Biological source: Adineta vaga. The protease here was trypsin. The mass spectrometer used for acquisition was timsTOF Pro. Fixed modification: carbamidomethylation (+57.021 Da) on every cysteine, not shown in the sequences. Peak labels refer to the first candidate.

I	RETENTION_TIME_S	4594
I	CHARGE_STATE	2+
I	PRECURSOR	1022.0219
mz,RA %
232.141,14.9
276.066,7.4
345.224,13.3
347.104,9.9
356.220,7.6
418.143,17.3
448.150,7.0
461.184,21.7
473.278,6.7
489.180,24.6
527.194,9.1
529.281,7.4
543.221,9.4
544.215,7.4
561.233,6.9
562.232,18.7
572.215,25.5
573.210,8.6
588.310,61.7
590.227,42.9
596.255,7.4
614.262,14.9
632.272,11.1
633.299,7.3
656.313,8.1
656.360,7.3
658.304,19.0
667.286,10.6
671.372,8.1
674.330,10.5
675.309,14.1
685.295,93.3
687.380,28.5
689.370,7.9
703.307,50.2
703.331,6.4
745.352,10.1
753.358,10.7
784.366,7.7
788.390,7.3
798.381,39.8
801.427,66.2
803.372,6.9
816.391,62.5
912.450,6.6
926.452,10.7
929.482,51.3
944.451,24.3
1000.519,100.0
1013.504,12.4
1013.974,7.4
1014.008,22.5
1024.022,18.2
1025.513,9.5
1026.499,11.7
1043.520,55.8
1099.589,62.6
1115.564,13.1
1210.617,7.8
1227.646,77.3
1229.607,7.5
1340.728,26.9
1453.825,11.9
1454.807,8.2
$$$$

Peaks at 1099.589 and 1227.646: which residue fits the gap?
Observed 128.057, residue mass 128.059, matched to glutamine (Q).

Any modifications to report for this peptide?
The answer is no.

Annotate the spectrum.
232.141 = y2; 345.224 = y3; 473.278 = y4; 588.310 = y5; 687.380 = y6; 801.427 = y7; 929.482 = y8; 1000.519 = y9; 1099.589 = y10; 1227.646 = y11; 1340.728 = y12; 1453.825 = y13; 418.143 = b4; 489.180 = b5; 590.227 = b6; 703.307 = b7; 816.391 = b8; 944.451 = b9; 1043.520 = b10; 912.450 = y8-NH3; 1210.617 = y11-NH3; 572.215 = b6-H2O; 685.295 = b7-H2O; 798.381 = b8-H2O; 926.452 = b9-H2O; 1025.513 = b10-H2O; 1026.499 = b10-NH3; 461.184 = a5; 562.232 = a6; 675.309 = a7; 1013.504 = precursor-NH3++; 276.066 = CD internal; 347.104 = ACD internal; 448.150 = CDAT internal; 1014.008 = precursor-NH3++ iso1

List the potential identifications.
AACDATLLQVAQNVDQIGR
Estimated confidence: 0.99
Also possible: n/a

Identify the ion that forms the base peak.
The peak at m/z 1000.519 is y9: the last 9 residues (AQNVDQIGR), charge 1+.

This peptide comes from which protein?
Guanine nucleotide-binding protein subunit beta (EDS130_LOCUS11417, A0A814BXG1, Adineta ricciae), residues 24 to 42; the same sequence is also encoded elsewhere (other genes: 4).

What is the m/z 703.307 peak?
The ion observed at m/z 703.307 is b7. It represents the first 7 residues (AACDATL), charge 1+.